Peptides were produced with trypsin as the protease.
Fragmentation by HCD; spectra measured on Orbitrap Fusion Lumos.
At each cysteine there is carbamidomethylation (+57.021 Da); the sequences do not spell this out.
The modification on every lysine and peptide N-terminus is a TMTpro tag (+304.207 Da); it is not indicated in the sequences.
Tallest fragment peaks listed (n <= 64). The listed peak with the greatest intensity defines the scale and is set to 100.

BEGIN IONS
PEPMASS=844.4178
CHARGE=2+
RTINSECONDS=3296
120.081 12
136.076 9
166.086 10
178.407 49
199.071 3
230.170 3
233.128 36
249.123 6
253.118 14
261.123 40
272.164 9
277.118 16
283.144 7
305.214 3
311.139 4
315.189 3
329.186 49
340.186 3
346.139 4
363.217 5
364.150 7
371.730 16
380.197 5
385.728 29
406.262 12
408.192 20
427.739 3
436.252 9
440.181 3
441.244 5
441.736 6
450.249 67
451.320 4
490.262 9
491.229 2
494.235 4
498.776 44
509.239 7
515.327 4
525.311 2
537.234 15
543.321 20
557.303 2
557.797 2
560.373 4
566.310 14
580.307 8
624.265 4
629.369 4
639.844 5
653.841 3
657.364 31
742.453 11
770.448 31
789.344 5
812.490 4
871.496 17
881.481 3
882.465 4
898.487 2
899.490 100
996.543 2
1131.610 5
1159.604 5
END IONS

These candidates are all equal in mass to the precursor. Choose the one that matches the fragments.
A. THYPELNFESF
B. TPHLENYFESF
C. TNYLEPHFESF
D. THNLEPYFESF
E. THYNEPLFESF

Option D. Per candidate, the matched b and y ions number 7 for A, 8 for B, 6 for C, 14 for D and 7 for E.

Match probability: 0.99
What each peak is:
- 120.081: F immonium
- 136.076: Y immonium
- 166.086: y1
- 233.128: internal PY-CO
- 249.123: internal FE-CO
- 253.118: y2
- 261.123: internal PY
- 277.118: internal FE
- 283.144: internal YF-CO
- 305.214: tag ion
- 311.139: internal YF
- 340.186: internal LEP
- 364.150: y3-H2O
- 406.262: b1
- 408.192: internal PYF
- 440.181: internal YFE
- 441.244: b5-H2O 2+
- 441.736: b5-NH3 2+
- 450.249: b5 2+
- 490.262: b6-NH3 2+
- 494.235: internal HNLE
- 498.776: b6 2+
- 515.327: a2
- 525.311: b2-H2O
- 537.234: internal EPYF
- 543.321: b2
- 580.307: b7 2+
- 624.265: internal PYFES
- 629.369: a3
- 653.841: b8 2+
- 657.364: b3
- 742.453: a4
- 770.448: b4
- 789.344: y6
- 871.496: a5
- 881.481: b5-H2O
- 882.465: b5-NH3
- 899.490: b5
- 996.543: b6
- 1131.610: a7
- 1159.604: b7